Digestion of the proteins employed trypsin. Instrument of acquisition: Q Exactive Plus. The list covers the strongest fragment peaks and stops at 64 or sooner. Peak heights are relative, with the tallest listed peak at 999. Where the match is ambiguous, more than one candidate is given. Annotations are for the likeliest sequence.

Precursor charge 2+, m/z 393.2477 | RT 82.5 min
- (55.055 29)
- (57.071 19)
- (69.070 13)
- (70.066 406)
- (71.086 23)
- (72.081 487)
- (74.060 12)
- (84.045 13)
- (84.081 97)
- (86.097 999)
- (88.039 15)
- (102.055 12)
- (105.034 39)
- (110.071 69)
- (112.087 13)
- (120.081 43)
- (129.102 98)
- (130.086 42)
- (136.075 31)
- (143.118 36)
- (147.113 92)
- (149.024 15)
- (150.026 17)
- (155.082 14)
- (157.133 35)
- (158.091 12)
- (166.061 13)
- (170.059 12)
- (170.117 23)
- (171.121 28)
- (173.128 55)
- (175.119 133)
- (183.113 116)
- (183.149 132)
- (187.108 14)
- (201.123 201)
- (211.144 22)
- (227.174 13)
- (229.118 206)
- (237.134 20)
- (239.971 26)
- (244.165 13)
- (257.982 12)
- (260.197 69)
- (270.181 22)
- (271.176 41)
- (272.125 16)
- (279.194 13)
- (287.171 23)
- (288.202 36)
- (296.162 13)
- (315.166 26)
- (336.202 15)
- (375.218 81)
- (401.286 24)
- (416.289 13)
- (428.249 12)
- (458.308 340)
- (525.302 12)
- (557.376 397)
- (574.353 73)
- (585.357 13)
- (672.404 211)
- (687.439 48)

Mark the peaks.
- y1, 175.119
- y2, 288.202
- y3, 401.286
- y4, 458.308
- y5, 557.376
- y5++, 279.194
- y6, 672.404
- b2, 229.118
- y1-NH3, 158.091
- y2-NH3, 271.176
- a2, 201.123
- int. LI, 227.174
- int. VGL, 270.181
- int. DVG, 272.125
- V immonium, 72.081
- L/I immonium, 86.097
- D immonium, 88.039
- R-NH3 immonium, 112.087

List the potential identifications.
LDVGLIR 99%

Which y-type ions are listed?
y1, y2, y3, y4, y5 and y6.